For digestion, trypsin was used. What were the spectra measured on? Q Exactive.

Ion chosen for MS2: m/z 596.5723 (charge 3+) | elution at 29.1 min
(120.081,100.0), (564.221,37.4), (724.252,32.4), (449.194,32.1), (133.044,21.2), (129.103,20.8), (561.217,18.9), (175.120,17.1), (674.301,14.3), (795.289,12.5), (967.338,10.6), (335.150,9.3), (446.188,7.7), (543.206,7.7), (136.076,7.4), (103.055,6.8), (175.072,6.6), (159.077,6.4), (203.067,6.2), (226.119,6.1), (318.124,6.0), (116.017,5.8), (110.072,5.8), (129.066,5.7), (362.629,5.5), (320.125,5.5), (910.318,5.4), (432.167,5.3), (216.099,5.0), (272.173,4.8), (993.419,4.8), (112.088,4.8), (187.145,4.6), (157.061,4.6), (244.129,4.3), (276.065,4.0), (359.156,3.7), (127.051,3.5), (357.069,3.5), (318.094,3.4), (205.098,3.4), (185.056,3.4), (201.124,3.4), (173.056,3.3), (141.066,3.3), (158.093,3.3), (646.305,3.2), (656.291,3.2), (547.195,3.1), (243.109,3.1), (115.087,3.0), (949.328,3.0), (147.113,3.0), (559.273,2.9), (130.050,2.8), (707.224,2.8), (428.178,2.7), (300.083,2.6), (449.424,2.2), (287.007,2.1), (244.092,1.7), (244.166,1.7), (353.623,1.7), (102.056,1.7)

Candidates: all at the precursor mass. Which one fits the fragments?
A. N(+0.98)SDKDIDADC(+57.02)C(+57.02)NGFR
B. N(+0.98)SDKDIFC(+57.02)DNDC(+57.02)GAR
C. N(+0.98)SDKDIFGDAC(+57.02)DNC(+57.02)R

It's C: N(+0.98)SDKDIFGDAC(+57.02)DNC(+57.02)R. The number of matched b and y ions is 6 for A, 7 for B and 15 for C.

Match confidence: 99%
Peak labels: R-NH3 immonium 112.088 | F immonium 120.081 | C(cam) immonium 133.044 | y1-NH3 158.093 | int(GD) 173.056 | a2 175.072 | y1 175.120 | b2-H2O 185.056 | b2 203.067 | int(FG) 205.098 | int(GDA) 244.092 | int(DK) 244.129 | int(C(+57.02)D) 276.065 | b3-H2O 300.083 | b3 318.094 | y2-NH3 318.124 | int(FGD) 320.125 | y2 335.150 | y5-H2O^2 353.623 | int(DKD) 359.156 | y5^2 362.629 | b4-H2O 428.178 | y3-NH3 432.167 | b4 446.188 | y3 449.194 | b5-H2O 543.206 | y4-NH3 547.195 | b5 561.217 | y4 564.221 | a6 646.305 | b6-H2O 656.291 | b6 674.301 | y5-NH3 707.224 | y5 724.252 | y6 795.289 | y7 910.318 | y8-H2O 949.328 | y8 967.338 | b9 993.419